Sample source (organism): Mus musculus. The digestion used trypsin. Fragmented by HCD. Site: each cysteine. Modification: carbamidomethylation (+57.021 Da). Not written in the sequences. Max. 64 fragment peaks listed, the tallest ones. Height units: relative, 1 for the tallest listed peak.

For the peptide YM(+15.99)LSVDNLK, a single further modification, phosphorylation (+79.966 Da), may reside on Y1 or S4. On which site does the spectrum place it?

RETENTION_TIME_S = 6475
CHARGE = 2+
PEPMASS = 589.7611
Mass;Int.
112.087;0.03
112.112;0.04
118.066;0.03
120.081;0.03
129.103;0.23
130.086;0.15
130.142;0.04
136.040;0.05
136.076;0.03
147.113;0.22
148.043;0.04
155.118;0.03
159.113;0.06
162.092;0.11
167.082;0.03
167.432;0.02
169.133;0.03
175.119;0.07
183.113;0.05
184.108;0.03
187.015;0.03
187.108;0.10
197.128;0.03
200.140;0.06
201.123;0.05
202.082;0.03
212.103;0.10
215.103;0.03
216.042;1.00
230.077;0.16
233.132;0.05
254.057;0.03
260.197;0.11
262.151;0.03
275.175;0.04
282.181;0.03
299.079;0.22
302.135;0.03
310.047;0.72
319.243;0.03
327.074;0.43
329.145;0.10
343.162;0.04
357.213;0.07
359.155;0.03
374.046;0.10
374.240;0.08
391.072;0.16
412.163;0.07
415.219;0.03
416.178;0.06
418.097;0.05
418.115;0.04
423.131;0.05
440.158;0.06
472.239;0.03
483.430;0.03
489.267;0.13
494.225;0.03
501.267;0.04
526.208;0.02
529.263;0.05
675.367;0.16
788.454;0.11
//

So it is Y1: Y(+79.97)M(+15.99)LSVDNLK. Modification at Y1 explains b(2) at 391.072, y(6) at 675.367 and y(7) at 788.454; modification at S4 does not.

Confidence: 99%
Ion assignments: 129.10: y(1)-H2O; 130.09: y(1)-NH3; 136.08: immonium Y; 147.11: y(1); 216.04: a(1); 260.20: y(2); 302.14: int(SVD); 327.07: b(2)-CH4SO; 329.15: int(VDN); 343.16: int(DNL); 357.21: y(3)-NH3; 374.24: y(3); 391.07: b(2); 415.22: int(LSVD); 416.18: int(SVDN); 440.16: b(3)-CH4SO; 472.24: y(4)-NH3; 489.27: y(4); 675.37: y(6); 788.45: y(7)